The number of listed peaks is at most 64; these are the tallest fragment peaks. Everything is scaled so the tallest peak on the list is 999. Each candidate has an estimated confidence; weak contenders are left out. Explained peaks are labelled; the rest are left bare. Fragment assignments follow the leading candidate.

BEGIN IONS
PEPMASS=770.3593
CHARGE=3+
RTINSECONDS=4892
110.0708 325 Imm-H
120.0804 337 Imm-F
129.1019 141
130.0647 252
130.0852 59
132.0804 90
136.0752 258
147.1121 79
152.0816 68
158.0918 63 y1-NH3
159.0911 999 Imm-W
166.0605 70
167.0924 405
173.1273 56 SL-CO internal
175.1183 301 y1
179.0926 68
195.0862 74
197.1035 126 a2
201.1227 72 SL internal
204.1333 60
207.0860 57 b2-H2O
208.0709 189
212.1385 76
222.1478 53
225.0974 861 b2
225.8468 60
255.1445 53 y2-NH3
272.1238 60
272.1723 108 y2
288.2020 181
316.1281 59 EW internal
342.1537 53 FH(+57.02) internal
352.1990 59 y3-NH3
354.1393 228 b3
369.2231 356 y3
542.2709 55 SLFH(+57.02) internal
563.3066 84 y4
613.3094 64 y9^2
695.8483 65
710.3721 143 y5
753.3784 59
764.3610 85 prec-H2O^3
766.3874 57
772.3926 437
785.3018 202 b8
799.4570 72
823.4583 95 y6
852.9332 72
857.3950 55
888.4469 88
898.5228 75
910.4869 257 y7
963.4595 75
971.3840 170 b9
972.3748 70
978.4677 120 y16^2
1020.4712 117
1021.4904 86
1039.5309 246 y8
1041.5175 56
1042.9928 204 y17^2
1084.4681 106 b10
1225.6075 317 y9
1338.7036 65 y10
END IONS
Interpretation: SHEGTSGEWIWESLFH(+57.02)PPR
Confidence: 0.90
Calculated monoisotopic mass: 2308.0661 Da; Mass error: -4.4 ppm; Share of listed intensity explained: 64%; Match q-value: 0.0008; Protein's organism: Homo sapiens; Observed mass: 2308.056 Da

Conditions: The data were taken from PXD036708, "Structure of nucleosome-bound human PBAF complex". Material from Homo sapiens was analysed. Experimental condition: strain: Expi293F; material: purified recombinant PBAF complex bound to acetylated nucleosome; treatment: DSS cross-linking with ADP-BeF3. The digesting enzyme was trypsin. Note that the data were acquired on Q Exactive with HCD fragmentation.